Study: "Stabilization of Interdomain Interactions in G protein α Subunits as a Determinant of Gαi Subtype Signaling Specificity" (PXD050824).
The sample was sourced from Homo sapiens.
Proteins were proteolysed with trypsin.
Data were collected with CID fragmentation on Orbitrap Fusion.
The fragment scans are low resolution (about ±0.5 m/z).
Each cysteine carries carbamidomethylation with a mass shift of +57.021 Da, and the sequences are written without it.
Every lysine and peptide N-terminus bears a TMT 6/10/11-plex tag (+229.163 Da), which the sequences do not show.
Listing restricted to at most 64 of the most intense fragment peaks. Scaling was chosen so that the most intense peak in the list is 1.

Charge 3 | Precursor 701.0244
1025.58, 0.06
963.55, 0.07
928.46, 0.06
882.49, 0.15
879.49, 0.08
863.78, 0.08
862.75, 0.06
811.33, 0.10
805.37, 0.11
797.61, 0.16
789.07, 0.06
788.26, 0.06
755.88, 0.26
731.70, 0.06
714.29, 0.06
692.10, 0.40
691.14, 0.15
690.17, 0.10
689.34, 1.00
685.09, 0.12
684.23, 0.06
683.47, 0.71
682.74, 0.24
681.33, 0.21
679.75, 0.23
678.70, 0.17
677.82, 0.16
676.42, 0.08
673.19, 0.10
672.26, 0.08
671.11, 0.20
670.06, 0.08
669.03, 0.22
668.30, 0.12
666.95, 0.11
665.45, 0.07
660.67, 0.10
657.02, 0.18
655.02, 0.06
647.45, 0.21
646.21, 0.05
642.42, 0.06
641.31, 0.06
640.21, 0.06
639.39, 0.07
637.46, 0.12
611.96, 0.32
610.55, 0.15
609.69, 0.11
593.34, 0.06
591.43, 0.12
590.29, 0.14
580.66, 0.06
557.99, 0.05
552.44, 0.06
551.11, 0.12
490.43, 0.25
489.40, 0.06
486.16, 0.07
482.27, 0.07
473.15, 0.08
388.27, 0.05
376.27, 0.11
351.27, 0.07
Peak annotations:
y1: 376.27
b2: 489.40
y2: 490.43
b9++: 611.96
y4: 678.70
b12++: 755.88
b13-H2O++: 797.61
b14++: 863.78
y6: 879.49
Candidate peptides: {"MQSTQTTNTSNSTNK": "firm, 99%"}
Modified residues: only the fixed ones
Theoretical neutral mass: 2100.0523 Da
Mass error: -0.4 ppm
Backbone bonds with an ion: 6 of 14
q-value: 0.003
From protein: Terminal nucleotidyltransferase 4B (TENT4B, Q8NDF8)
Position in protein: 498-512
Species: Homo sapiens
Measured neutral mass: 2100.051 Da